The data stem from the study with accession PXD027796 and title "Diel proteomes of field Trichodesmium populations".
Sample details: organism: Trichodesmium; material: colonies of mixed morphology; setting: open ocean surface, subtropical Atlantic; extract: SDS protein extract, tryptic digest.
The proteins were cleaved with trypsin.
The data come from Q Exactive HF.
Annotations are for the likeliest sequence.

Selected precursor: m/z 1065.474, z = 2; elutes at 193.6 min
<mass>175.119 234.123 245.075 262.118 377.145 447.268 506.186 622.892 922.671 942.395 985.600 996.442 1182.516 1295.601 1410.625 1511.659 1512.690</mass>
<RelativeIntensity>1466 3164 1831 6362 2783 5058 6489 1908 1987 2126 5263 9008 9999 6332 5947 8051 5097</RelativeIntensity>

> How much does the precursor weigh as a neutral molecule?
2128.933 Da [(m/z − 1.00728) × 2].

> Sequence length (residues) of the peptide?
It contains 18 residues.

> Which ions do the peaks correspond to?
175.119 is y1 +R; 996.442 is y9; 1182.516 is y10 +W; 1295.601 is y11 +L; 1410.625 is y12 +D; 262.118 is b2 +NF; 377.145 is b3 +D; 506.186 is b4 +E; 234.123 is a2; 245.075 is DE internal

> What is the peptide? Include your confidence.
{"NFDELTDLWGEM(+15.99)SDSAKR": "confident, 99%"}

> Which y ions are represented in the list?
y1, y9, y10, y11 and y12.